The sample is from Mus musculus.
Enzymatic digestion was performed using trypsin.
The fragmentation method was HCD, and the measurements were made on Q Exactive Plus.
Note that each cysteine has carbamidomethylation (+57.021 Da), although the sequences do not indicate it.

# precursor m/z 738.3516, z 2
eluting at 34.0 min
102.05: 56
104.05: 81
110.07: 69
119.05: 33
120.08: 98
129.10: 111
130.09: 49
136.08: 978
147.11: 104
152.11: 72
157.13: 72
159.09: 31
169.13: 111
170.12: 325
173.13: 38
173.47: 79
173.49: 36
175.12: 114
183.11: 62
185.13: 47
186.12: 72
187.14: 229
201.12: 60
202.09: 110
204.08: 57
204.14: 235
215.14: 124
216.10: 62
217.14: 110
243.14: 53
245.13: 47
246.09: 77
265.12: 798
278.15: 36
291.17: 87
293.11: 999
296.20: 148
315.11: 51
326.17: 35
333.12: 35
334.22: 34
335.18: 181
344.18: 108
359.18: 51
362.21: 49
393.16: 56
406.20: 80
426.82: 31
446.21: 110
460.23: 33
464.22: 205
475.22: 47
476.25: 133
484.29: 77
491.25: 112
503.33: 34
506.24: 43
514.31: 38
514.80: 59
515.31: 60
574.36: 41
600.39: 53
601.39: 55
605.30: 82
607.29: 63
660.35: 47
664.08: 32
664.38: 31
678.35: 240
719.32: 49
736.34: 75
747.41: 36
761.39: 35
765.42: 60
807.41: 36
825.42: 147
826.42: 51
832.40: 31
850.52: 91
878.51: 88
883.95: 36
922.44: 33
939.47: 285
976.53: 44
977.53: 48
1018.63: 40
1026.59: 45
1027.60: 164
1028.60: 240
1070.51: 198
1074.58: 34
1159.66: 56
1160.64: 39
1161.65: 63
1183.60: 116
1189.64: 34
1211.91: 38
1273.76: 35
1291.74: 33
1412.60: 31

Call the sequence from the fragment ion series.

The precursor sits at m/z 738.3516 with charge 2+, so the neutral mass is 1474.689 Da.

y ladder from the C-terminus, baseline water + proton = 19.018:
y1 147.11: +128.09 = K
y2 204.14: +57.03 = G
y3 335.18: +131.04 = M
y4 464.22: +129.04 = E
y? 678.35: +214.13 = possibly L/I + T (order not shown)
y? 825.42: +147.07 = F
y? 939.47: +114.05 = N
y? 1070.51: +131.04 = M
y? 1183.60: +113.09 = L/I
MH+ - last y ion: 292.10 = possibly E + Y (order not shown)

b ions: N-terminus first, starting mass one proton (1.007):
b2 293.11: +292.10 = possibly E + Y (order not shown)
b3 406.20: +113.09 = L/I

From these steps alone: [292.10 Da]LMNF[214.13 Da]EMGK. Any L could be I.

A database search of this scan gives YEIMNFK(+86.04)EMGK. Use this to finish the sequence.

The gap of 292.10 is YE, calculated 292.106.
The gap of 214.13 is K(+86.04), calculated 214.132.
Total: 1474.684 Da calculated, 1474.689 Da from the precursor.

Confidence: fairly high
Fragment matches: 147.11 [y1] | 204.14 [y2] | 335.18 [y3] | 464.22 [y4] | 678.35 [y5] | 825.42 [y6] | 939.47 [y7] | 1070.51 [y8] | 1183.60 [y9] | 293.11 [b2] | 406.20 [b3] | 129.10 [y1-18] | 130.09 [y1-17] | 186.12 [y2-18] | 446.21 [y4-18] | 660.35 [y5-18] | 807.41 [y6-18] | 922.44 [y7-17] | 265.12 [a2] | 215.14 [internal EI-28] | 217.14 [internal IM-28] | 243.14 [internal EI] | 245.13 [internal IM] | 246.09 [internal MN] | 326.17 [internal K(+86.04)E-18] | 334.22 [internal FK(+86.04)-28] | 344.18 [internal K(+86.04)E] | 359.18 [internal IMN] | 362.21 [internal FK(+86.04)] | 393.16 [internal MNF] | 476.25 [internal NFK(+86.04)] | 491.25 [internal FK(+86.04)E] | 506.24 [internal IMNF] | 605.30 [internal NFK(+86.04)E] | 607.29 [internal MNFK(+86.04)] | 102.05 [imm(E)] | 104.05 [imm(M)] | 120.08 [imm(F)] | 136.08 [imm(Y)]